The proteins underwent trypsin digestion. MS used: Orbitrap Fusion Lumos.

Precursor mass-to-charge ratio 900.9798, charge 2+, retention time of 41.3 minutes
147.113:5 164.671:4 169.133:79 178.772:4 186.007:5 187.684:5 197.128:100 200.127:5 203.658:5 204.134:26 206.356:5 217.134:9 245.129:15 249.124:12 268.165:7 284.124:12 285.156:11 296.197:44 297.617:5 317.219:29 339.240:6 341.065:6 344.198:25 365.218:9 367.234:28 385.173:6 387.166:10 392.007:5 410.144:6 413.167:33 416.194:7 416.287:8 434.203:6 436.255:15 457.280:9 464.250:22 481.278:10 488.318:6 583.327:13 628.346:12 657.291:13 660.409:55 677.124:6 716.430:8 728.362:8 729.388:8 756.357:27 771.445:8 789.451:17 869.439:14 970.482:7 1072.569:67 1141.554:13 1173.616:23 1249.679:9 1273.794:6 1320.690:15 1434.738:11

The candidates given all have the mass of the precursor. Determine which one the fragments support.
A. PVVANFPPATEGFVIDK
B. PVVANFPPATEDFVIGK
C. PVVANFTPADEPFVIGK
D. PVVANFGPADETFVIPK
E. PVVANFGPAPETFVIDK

Answer: C
Matched b and y ions stand at 9 for A, 12 for B, 17 for C, 9 for D and 9 for E.

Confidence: high, 99%
Labelled peaks: y1 147.113, a2 169.133, b2 197.128, y2 204.134, internal PF-CO 217.134, internal PF 245.129, internal FT 249.124, internal PAD 284.124, internal VAN 285.156, b3 296.197, y3 317.219, a4 339.240, internal PFV 344.198, b4 367.234, internal TPAD 385.173, internal PADE 413.167, y4 416.287, internal ANFT 434.203, internal PFVI 457.280, b5-NH3 464.250, b5 481.278, b6 628.346, internal PADEPF 657.291, y6 660.409, b7 729.388, y7-H2O 771.445, y7 789.451, y10 1072.569, b11 1141.554, y11 1173.616, y12 1320.690, y13 1434.738